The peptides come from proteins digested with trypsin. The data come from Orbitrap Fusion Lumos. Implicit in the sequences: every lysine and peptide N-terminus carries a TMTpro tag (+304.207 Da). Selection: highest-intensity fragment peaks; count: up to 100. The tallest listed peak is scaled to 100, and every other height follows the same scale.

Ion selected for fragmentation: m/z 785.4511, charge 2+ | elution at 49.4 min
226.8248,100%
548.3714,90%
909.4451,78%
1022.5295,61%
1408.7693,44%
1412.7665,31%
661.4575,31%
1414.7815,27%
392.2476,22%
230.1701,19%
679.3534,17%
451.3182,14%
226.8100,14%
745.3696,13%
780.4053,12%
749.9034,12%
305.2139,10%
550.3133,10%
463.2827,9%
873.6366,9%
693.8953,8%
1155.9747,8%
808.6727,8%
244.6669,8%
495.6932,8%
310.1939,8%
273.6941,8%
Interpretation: SASETELPK
How sure: 99%
Elemental formula: C56[13C]14H118N12[15N]4O23
Calculated mass: 1568.8907 Da
Share of listed intensity explained: 52%
Cleavages seen: 8 of 8
Protein match: Lipoprotein (Bd1913, Q6MLU2)
Protein's organism: Bdellovibrio bacteriovorus
Neutral mass: 1568.888 Da
Peptide ends: one end was not made by the enzyme
Explained peaks: y1 451.3182 | y2 548.3714 | y3 661.4575 | b1 392.2476 | b2 463.2827 | b3 550.3133 | b4 679.3534 | b5 780.4053 | b6 909.4451 | b7 1022.5295 | cleaved tag 305.2139